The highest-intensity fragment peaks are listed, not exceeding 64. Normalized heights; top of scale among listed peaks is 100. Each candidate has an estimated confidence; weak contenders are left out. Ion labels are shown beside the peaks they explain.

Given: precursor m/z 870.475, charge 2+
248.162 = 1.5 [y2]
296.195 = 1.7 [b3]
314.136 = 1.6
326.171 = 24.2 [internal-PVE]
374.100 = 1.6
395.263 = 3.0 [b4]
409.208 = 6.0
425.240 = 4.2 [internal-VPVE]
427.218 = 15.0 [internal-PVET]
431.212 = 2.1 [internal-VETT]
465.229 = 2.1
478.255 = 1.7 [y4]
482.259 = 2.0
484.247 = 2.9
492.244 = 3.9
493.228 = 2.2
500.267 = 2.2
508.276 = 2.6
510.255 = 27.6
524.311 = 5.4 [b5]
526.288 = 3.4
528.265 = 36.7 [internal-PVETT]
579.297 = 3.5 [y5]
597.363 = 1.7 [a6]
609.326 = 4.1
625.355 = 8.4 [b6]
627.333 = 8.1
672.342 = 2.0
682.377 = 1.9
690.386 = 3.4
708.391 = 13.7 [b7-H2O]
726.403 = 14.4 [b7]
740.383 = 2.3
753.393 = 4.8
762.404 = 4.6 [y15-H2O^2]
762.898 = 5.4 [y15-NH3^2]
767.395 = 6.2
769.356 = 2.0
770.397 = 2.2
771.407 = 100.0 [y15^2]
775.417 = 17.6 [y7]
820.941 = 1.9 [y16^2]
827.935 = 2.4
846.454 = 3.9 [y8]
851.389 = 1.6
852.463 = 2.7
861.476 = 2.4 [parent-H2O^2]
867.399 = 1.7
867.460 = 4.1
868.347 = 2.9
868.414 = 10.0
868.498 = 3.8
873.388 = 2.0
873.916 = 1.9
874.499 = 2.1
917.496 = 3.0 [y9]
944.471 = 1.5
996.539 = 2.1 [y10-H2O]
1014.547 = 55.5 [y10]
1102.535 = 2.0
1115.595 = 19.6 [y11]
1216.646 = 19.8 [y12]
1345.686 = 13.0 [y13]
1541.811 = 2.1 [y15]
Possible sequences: {"VVPVETTPAAPVTTETK": 0.99}
Share of listed intensity explained: 74%; Bonds covered: 13 of 16; Observed mass: 1738.935 Da; Residues whose order the peaks leave open: P11-V12, T14-E15, T16-K17

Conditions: This one is from Arabidopsis thaliana. Experimental condition: extract: IgG bead affinity purification, in-gel tryptic digest. Proteolytic enzyme: trypsin. For these measurements the instrument was maXis.